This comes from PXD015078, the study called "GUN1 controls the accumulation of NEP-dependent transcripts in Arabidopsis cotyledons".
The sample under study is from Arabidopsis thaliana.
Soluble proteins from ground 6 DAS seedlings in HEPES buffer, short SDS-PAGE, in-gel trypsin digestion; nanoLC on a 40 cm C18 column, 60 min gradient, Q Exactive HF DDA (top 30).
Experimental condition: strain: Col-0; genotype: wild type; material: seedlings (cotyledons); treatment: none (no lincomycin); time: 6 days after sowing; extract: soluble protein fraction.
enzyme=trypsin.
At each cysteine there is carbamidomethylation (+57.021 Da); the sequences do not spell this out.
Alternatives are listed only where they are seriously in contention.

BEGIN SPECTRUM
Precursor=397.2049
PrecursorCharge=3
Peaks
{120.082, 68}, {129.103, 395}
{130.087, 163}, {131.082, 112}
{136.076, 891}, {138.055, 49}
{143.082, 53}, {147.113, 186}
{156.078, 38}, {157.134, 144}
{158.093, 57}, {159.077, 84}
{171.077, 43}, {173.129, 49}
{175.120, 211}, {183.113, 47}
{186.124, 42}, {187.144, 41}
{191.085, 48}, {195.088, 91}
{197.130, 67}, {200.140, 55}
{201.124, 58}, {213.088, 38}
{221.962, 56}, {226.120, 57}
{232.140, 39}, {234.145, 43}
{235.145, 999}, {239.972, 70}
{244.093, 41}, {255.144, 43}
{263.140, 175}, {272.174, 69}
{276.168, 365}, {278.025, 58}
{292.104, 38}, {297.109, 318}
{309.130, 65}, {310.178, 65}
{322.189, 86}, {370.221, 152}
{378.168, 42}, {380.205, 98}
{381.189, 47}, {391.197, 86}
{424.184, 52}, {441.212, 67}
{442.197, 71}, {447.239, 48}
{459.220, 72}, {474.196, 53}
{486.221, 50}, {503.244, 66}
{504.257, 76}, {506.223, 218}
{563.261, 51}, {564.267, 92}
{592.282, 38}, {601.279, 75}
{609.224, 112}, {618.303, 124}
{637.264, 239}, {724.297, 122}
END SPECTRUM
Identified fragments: 147.113 is y1 +K; 310.178 is y2 +Y; 447.239 is y3 +H; 504.257 is y4 +G; 618.303 is y5 +N; 459.220 is b4; 129.103 is y1-H2O; 130.087 is y1-NH3; 601.279 is y5-NH3; 226.120 is b2-NH3; 441.212 is b4-H2O; 442.197 is b4-NH3; 391.197 is p-H2O³⁺; 309.130 is internal NGH; 136.076 is imm. Y
Assignment: KNESINGHYK, almost certain, 99%
Monoisotopic mass: 1188.5887 Da | Mass error: +3.5 ppm | Share of listed intensity explained: 32% | Backbone bonds with an ion: 6 of 9 | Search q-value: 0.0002 | Residues whose order the peaks leave open: K1-S4